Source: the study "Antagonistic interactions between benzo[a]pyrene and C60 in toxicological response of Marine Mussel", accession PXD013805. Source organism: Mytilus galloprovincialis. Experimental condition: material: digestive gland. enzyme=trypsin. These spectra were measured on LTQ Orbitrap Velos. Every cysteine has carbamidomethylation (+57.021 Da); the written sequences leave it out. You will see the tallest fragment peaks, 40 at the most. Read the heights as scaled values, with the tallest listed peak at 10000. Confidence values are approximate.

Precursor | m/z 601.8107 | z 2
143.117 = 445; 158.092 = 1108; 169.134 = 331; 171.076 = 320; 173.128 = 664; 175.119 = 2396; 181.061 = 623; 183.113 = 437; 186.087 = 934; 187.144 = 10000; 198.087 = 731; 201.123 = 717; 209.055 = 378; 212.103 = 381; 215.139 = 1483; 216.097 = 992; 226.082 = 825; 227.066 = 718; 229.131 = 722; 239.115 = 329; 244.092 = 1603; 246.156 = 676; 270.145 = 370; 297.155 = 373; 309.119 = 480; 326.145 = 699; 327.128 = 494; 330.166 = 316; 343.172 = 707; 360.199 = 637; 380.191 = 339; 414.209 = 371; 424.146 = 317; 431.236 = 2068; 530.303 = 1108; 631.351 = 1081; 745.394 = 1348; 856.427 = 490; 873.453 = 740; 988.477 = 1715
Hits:
1) TLDQNTVANAR: very high
Molecular formula: C48H83N17O19
Bonds covered: 9 of 10
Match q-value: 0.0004
Protein match: Uncharacterized protein (MGAL_10B021549, A0A8B6HT71)
Residues: 30-40
Organism: Mytilus galloprovincialis
Neutral mass: 1201.607 Da
Stretches of unproven order: T1-L2
Peak annotations:
| m/z | ion |
|---|---|
| 158.09 | y1-17 |
| 173.13 | internal-TV-28 |
| 175.12 | y1 |
| 183.11 | internal-TV-18 |
| 186.09 | internal-AN |
| 187.14 | a2 |
| 198.09 | internal-NT-18 |
| 201.12 | internal-TV |
| 215.14 | b2 |
| 216.10 | internal-NT |
| 229.13 | y2-17 |
| 244.09 | internal-DQ |
| 246.16 | y2 |
| 330.17 | b3 |
| 343.17 | y3-17 |
| 360.20 | y3 |
| 414.21 | y4-17 |
| 431.24 | y4 |
| 530.30 | y5 |
| 631.35 | y6 |
| 745.39 | y7 |
| 856.43 | y8-17 |
| 873.45 | y8 |
| 988.48 | y9 |